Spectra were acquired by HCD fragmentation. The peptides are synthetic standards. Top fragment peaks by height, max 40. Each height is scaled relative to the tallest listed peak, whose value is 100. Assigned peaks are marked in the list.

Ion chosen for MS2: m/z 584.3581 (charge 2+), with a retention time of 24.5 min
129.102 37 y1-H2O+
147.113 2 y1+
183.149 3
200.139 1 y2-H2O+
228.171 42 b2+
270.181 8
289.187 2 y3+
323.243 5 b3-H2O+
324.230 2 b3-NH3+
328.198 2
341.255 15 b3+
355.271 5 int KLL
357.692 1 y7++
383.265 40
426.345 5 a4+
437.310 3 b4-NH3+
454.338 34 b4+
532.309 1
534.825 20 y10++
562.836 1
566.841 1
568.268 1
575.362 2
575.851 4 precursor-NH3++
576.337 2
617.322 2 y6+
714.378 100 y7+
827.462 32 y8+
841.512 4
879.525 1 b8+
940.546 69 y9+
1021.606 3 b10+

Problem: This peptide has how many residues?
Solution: It has 11 residues.

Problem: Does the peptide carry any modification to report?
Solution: No.

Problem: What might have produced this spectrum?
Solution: VKLLPAQEAAK
Reliability: 99%

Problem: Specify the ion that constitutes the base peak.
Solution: The signal at m/z 714.378 corresponds to y7+, namely the last 7 residues (PAQEAAK), charge 1+.